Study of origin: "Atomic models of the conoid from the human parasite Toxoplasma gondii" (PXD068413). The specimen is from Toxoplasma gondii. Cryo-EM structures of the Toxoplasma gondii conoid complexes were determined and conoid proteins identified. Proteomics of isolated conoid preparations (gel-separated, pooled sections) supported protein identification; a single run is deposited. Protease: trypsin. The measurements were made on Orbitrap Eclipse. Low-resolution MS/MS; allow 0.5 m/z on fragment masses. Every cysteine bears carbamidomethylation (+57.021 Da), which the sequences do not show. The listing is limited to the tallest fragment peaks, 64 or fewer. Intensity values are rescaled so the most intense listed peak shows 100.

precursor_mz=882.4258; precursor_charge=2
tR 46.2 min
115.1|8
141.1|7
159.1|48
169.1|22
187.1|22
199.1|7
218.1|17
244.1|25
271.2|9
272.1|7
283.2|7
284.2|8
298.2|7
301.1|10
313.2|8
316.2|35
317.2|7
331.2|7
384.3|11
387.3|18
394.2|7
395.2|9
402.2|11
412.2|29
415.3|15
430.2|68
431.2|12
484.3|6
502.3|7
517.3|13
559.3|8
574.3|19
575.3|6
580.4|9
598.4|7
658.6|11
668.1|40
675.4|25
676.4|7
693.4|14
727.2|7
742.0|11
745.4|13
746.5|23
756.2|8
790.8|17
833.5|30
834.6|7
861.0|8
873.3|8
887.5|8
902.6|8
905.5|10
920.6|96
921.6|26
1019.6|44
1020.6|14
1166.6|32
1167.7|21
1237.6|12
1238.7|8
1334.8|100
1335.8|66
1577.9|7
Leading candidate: SVGGEPAFVSSATGSPDAK (prob. 0.99)
Theoretical neutral mass: 1762.8374 Da; Mass error: -0.2 ppm; Explained intensity: 79%; Bond coverage: 14 of 18; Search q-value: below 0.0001; Stretches of unproven order: S1-V2, S15-D17, A18-K19
Ions assigned:
115.1|8 [unassigned]
141.1|7 [unassigned]
159.1|48 [a2]
169.1|22 [b2-H2O]
187.1|22 [b2]
199.1|7 [unassigned]
218.1|17 [y2]
244.1|25 [b3]
271.2|9 [unassigned]
272.1|7 [unassigned]
283.2|7 [b4-H2O]
284.2|8 [unassigned]
298.2|7 [unassigned]
301.1|10 [b4]
313.2|8 [unassigned]
316.2|35 [y3-NH3]
317.2|7 [unassigned]
331.2|7 [unassigned]
384.3|11 [unassigned]
387.3|18 [unassigned]
394.2|7 [unassigned]
395.2|9 [unassigned]
402.2|11 [a5]
412.2|29 [b5-H2O or y4-H2O]
415.3|15 [unassigned]
430.2|68 [y4 or b5]
431.2|12 [unassigned]
484.3|6 [unassigned]
502.3|7 [unassigned]
517.3|13 [y5]
559.3|8 [unassigned]
574.3|19 [y6]
575.3|6 [y6 13C]
580.4|9 [b7-H2O]
598.4|7 [b7]
658.6|11 [unassigned]
668.1|40 [y14^2]
675.4|25 [y7]
676.4|7 [y7 13C]
693.4|14 [unassigned]
727.2|7 [b8-H2O]
742.0|11 [unassigned]
745.4|13 [b8]
746.5|23 [y8]
756.2|8 [unassigned]
790.8|17 [unassigned]
833.5|30 [y9]
834.6|7 [y9 13C]
861.0|8 [unassigned]
873.3|8 [parent-H2O^2]
887.5|8 [unassigned]
902.6|8 [y10-H2O]
905.5|10 [unassigned]
920.6|96 [y10]
921.6|26 [y10 13C]
1019.6|44 [y11]
1020.6|14 [y11 13C]
1166.6|32 [y12]
1167.7|21 [y12 13C]
1237.6|12 [y13]
1238.7|8 [y13 13C]
1334.8|100 [y14]
1335.8|66 [y14 13C]
1577.9|7 [y17]